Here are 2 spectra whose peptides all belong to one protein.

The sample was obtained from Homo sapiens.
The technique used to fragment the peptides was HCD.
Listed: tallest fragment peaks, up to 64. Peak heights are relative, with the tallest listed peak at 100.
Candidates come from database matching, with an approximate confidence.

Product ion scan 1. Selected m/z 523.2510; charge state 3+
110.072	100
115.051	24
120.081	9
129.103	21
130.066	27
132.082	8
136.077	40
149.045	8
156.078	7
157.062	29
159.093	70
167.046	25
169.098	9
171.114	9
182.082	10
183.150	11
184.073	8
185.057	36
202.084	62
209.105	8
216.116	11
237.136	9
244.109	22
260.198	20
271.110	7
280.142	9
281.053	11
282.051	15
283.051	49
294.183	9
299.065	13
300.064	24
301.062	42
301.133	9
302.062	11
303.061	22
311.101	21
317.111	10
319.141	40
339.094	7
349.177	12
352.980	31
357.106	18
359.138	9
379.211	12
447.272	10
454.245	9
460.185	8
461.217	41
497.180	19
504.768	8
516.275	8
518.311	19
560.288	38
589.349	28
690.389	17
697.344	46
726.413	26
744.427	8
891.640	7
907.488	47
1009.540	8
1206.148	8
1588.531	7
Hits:
- SNDGWTPLHVAAHY	99%
Ions assigned:
110.072	100	imm. H
115.051	24	?
120.081	9	?
129.103	21	?
130.066	27	?
132.082	8	?
136.077	40	imm. Y
149.045	8	?
156.078	7	?
157.062	29	?
159.093	70	imm. W
167.046	25	?
169.098	9	?
171.114	9	internal-VA
182.082	10	y1
183.150	11	?
184.073	8	b2-H2O
185.057	36	b2-NH3
202.084	62	b2
209.105	8	internal-AH
216.116	11	internal-GW-CO
237.136	9	internal-HV
244.109	22	internal-GW
260.198	20	?
271.110	7	?
280.142	9	internal-AAH
281.053	11	?
282.051	15	?
283.051	49	?
294.183	9	?
299.065	13	?
300.064	24	?
301.062	42	?
301.133	9	y2-H2O
302.062	11	?
303.061	22	?
311.101	21	?
317.111	10	b3
319.141	40	y2
339.094	7	?
349.177	12	y6²⁺
352.980	31	?
357.106	18	b4-NH3
359.138	9	internal-DGW
379.211	12	internal-HVAA
447.272	10	internal-PLHV
454.245	9	y8²⁺
460.185	8	internal-DGWT
461.217	41	y4
497.180	19	?
504.768	8	y9²⁺
516.275	8	?
518.311	19	internal-PLHVA
560.288	38	y5
589.349	28	internal-PLHVAA
690.389	17	?
697.344	46	y6
726.413	26	?
744.427	8	?
891.640	7	?
907.488	47	y8
1009.540	8	?
1206.148	8	?
1588.531	7	?

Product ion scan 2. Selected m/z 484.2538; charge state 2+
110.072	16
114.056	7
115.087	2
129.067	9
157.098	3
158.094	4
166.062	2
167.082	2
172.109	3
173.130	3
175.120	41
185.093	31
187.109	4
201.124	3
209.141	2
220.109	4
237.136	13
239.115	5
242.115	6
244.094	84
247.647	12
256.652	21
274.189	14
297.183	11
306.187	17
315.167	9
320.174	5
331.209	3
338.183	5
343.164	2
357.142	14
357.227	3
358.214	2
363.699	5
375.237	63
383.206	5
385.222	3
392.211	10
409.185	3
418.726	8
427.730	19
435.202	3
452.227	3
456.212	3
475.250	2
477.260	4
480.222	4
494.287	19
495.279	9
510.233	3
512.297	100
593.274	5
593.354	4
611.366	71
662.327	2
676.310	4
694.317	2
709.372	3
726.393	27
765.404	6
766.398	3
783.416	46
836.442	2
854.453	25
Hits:
- [+42.0106]-AAGDVHTVR	99%
Ions assigned:
110.072	16	imm. H
114.056	7	b1
115.087	2	?
129.067	9	internal-AG
157.098	3	a2
158.094	4	y1-NH3
166.062	2	?
167.082	2	b2-H2O
172.109	3	?
173.130	3	internal-TV-CO
175.120	41	y1
185.093	31	b2
187.109	4	?
201.124	3	internal-TV
209.141	2	internal-VH-CO
220.109	4	?
237.136	13	internal-VH
239.115	5	internal-HT
242.115	6	b3
244.094	84	internal-AGD
247.647	12	y4-H2O²⁺
256.652	21	y4²⁺
274.189	14	y2
297.183	11	y5-H2O²⁺
306.187	17	y5²⁺
315.167	9	?
320.174	5	internal-VHT-H2O
331.209	3	?
338.183	5	internal-VHT
343.164	2	internal-AGDV
357.142	14	b4
357.227	3	y3-H2O
358.214	2	y3-NH3
363.699	5	y6²⁺
375.237	63	y3
383.206	5	y7-H2O²⁺
385.222	3	?
392.211	10	y7²⁺
409.185	3	internal-GDVH
418.726	8	y8-H2O²⁺
427.730	19	y8²⁺
435.202	3	?
452.227	3	?
456.212	3	b5
475.250	2	precursor-H2O²⁺
477.260	4	?
480.222	4	?
494.287	19	y4-H2O
495.279	9	?
510.233	3	?
512.297	100	y4
593.274	5	b6
593.354	4	y5-H2O
611.366	71	y5
662.327	2	?
676.310	4	b7-H2O
694.317	2	b7
709.372	3	y6-NH3
726.393	27	y6
765.404	6	y7-H2O
766.398	3	?
783.416	46	y7
836.442	2	y8-H2O
854.453	25	y8

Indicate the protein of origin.
Ankyrin repeat and SOCS box protein 7 (ASB7, Q9H672).

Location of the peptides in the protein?
AAGDVHTVR (23-31), SNDGWTPLHVAAHY (114-127).

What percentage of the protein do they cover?
7% (23 of 318 residues).